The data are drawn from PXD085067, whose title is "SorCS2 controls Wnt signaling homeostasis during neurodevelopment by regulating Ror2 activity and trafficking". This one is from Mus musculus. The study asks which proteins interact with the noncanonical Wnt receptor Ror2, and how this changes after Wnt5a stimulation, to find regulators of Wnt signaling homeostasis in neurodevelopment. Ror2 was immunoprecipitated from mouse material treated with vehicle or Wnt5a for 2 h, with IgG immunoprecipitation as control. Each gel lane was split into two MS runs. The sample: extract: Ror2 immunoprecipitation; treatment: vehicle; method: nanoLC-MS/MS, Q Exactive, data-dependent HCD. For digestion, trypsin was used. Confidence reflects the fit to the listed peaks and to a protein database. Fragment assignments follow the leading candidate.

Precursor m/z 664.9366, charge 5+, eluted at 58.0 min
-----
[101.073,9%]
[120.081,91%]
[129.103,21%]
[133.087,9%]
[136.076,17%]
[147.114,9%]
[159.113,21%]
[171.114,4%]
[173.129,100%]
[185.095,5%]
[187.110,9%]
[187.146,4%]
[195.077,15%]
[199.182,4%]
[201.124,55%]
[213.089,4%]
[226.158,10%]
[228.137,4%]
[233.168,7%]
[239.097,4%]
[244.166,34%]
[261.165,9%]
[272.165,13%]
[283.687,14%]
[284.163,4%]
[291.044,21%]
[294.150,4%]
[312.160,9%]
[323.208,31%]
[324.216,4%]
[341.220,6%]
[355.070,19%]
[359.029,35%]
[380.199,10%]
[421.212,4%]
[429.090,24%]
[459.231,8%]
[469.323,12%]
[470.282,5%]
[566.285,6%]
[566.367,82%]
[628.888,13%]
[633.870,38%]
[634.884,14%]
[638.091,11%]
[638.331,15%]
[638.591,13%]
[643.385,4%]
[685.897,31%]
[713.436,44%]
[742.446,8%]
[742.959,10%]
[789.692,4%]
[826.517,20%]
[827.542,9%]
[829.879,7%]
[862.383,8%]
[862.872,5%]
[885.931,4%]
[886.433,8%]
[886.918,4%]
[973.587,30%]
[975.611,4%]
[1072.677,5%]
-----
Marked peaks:
y1 +K: 147.114
y2 +P: 244.166
y5 +PPK: 566.367
y5 2+: 283.687
y6 +F: 713.436
y7 +I: 826.517
y8 +F: 973.587
y13 2+: 685.897
y14 2+ +L: 742.446
y1-H2O: 129.103
internal LGG: 228.137
internal PSV: 284.163
internal PPK: 323.208
internal LLGG: 341.220
immonium F: 120.081
Putative peptide: C[+57.0215]PTC[+57.0215]PTC[+57.0215]HKC[+57.0215]PVPELLGGPSVFIFPPKPK
Match confidence: 90%
Elemental formula: C150H234N38O39S4; Calculated monoisotopic mass: 3319.6378 Da; Precursor error: +2.6 ppm; Share of listed intensity explained: 40%; Cleavages seen: 8 of 28; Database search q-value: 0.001